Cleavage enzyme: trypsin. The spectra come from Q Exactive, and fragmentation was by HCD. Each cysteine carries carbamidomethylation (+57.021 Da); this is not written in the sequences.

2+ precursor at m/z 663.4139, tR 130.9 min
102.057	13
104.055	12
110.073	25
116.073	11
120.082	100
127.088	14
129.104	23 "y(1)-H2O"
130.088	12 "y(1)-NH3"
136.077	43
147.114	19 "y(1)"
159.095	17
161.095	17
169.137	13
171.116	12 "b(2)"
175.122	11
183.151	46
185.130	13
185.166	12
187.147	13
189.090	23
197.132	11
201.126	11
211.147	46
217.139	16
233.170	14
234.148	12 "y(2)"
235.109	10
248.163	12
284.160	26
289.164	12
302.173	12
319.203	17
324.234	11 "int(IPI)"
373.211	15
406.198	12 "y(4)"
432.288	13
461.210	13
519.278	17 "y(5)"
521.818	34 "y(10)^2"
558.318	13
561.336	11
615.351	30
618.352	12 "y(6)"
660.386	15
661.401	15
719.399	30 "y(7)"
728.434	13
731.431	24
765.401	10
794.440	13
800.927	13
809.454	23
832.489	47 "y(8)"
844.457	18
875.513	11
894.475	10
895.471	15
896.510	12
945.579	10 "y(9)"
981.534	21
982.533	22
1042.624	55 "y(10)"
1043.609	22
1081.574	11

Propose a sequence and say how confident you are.
  LGIPIITVLGDSK (0.99)

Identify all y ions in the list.
y1, y2, y4, y5, y6, y7, y8, y9 and y10.

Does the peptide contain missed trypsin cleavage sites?
No site was missed.